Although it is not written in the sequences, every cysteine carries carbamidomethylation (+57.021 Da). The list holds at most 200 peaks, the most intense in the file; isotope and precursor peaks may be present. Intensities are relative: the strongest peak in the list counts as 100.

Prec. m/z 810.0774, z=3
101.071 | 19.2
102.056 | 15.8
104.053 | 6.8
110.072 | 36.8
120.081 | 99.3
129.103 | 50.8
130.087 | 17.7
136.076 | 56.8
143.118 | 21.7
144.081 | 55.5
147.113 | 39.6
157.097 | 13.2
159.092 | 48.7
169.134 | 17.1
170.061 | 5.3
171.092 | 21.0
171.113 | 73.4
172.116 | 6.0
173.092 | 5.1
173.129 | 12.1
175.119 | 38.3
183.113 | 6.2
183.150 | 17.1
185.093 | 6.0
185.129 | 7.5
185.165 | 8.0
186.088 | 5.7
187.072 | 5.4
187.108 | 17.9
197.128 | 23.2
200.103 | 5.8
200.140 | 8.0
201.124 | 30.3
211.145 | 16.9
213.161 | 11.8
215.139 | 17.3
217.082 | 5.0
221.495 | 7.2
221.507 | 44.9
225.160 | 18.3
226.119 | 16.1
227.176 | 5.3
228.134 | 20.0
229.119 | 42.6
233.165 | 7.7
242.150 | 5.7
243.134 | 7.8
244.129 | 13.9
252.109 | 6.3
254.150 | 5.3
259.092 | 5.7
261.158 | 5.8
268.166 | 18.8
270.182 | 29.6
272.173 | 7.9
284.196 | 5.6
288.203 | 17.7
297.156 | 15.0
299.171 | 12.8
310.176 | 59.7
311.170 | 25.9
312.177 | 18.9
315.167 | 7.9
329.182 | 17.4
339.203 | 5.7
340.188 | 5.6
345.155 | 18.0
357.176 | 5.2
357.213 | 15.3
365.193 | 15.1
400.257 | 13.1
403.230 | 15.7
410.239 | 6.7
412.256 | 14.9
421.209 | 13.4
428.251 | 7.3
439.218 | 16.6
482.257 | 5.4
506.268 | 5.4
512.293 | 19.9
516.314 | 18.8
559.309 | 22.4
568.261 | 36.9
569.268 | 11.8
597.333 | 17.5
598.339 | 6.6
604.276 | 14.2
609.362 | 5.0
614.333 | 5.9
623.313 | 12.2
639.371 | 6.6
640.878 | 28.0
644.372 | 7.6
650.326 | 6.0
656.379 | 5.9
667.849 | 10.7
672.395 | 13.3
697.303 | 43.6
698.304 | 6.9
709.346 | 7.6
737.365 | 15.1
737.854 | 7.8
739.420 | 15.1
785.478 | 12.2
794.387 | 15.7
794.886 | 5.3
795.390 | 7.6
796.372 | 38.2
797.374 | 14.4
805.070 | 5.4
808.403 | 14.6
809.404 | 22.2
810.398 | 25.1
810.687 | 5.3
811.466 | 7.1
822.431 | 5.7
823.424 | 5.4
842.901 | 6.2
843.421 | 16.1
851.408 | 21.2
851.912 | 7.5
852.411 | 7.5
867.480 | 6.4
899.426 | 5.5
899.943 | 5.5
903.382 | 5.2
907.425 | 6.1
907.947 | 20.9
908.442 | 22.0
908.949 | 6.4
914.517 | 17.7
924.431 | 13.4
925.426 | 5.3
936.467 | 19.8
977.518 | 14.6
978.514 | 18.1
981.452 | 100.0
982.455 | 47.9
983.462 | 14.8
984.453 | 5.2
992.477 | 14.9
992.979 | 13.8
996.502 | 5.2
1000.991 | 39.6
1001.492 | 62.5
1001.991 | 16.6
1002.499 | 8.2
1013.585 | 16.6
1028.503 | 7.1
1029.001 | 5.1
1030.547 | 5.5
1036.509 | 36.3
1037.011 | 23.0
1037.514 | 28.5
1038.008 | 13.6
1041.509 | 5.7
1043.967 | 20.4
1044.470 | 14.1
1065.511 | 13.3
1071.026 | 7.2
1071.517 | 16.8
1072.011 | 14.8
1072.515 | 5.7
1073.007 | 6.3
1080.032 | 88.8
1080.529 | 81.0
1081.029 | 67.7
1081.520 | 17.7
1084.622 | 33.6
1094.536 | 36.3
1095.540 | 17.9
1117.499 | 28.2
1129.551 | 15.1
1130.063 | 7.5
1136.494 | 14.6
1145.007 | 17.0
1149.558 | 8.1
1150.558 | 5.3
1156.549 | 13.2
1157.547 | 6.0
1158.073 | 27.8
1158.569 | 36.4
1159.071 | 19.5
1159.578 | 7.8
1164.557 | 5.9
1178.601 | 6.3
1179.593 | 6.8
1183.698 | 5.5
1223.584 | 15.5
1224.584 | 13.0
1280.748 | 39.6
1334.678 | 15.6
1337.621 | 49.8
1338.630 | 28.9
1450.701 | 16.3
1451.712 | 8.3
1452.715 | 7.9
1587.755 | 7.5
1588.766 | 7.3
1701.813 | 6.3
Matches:
1. LGVSAWLNHLNELGQVEEEYK (secure)
PTMs: none | Molecular formula: C109H166N28O35 | Monoisotopic mass: 2427.2070 Da | Bond coverage: 20 of 20 | Source protein: TBC1 domain family member 16 (TBC1D16, Q8TBP0) | Taxon: Homo sapiens | Measured neutral mass: 2427.210 Da | Order not fixed by the main ion series: none
Assigned peaks:
m/z 981.452: y8
m/z 1080.032: y18++
m/z 1080.529: y18++ iso1
m/z 171.113: b2
m/z 1081.029: y18++ iso2
m/z 1001.492: y16++ iso1
m/z 310.176: y2
m/z 136.076: immonium Y
m/z 129.103: y1-H2O
m/z 1337.621: y11
m/z 159.092: immonium W
m/z 982.455: y8 iso1
m/z 697.303: y5
m/z 229.119: int VE
m/z 1000.991: y16++
m/z 147.113: y1
m/z 796.372: y6
m/z 568.261: y4
m/z 110.072: immonium H
m/z 1158.569: y20++ iso1
m/z 1094.536: y9
m/z 1036.509: y17++
m/z 201.124: int VE-CO
m/z 270.182: b3
m/z 1338.630: y11 iso1
m/z 1037.514: y17++ iso2
m/z 1158.073: y20++
m/z 1037.011: y17++ iso1
m/z 908.442: y15++ iso1
m/z 143.118: a2
m/z 851.408: y14++
m/z 907.947: y15++
m/z 228.134: int LN
m/z 1159.071: y20++ iso2
m/z 101.071: immonium Q
m/z 978.514: b9
m/z 345.155: int SAW
m/z 187.108: int VS
m/z 1095.540: y9 iso1
m/z 130.087: y1-NH3
m/z 215.139: int EL-CO
m/z 1071.517: y18-NH3++
m/z 439.218: y3
m/z 1001.991: y16++ iso2
m/z 1450.701: y12
m/z 226.119: int GVS-H2O
m/z 102.056: immonium E
m/z 794.387: y13++
m/z 1334.678: b12
m/z 1223.584: y10
m/z 357.213: b4
m/z 1129.551: y19++
m/z 365.193: int LNH
m/z 992.477: y16-NH3++
m/z 1072.011: y18-NH3++ iso1
m/z 983.462: y8 iso2
m/z 797.374: y6 iso1
m/z 244.129: int GVS
m/z 992.979: y16-NH3++ iso1
m/z 1038.008: y17++ iso3
m/z 924.431: y7
m/z 421.209: y3-H2O
m/z 157.097: int GV
m/z 400.257: a5
m/z 1224.584: y10 iso1
m/z 299.171: int LGQ
m/z 569.268: y4 iso1
m/z 667.849: b12++
m/z 1451.712: y12 iso1
m/z 1002.499: y16++ iso3
m/z 1149.558: y20-NH3++
m/z 200.140: int LN-CO
m/z 315.167: int GVSA
m/z 1452.715: y12 iso2
m/z 1159.578: y20++ iso3
m/z 243.134: int EL
m/z 795.390: y13++ iso2
m/z 852.411: y14++ iso2
m/z 851.912: y14++ iso1
m/z 1587.755: y13
m/z 428.251: b5
m/z 1588.766: y13 iso1
m/z 1071.026: y18-H2O++
m/z 698.304: y5 iso1
m/z 410.239: b5-H2O
m/z 908.949: y15++ iso2
m/z 252.109: int NH
m/z 1073.007: y18-NH3++ iso3
m/z 1701.813: y14
m/z 842.901: y14-NH3++
m/z 172.116: b2 iso1
m/z 614.333: b6
m/z 259.092: int EE
m/z 1072.515: y18-NH3++ iso2
m/z 186.088: int GQ
m/z 339.203: b4-H2O
m/z 794.886: y13++ iso1
m/z 925.426: y7 iso1
m/z 357.176: int LNE

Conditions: In terms of species, the sample is from Homo sapiens. The sample: material: kidney tissue; method: LC-MS/MS, Q Exactive HF. Protein cleavage by trypsin. The technique used to fragment the peptides was HCD.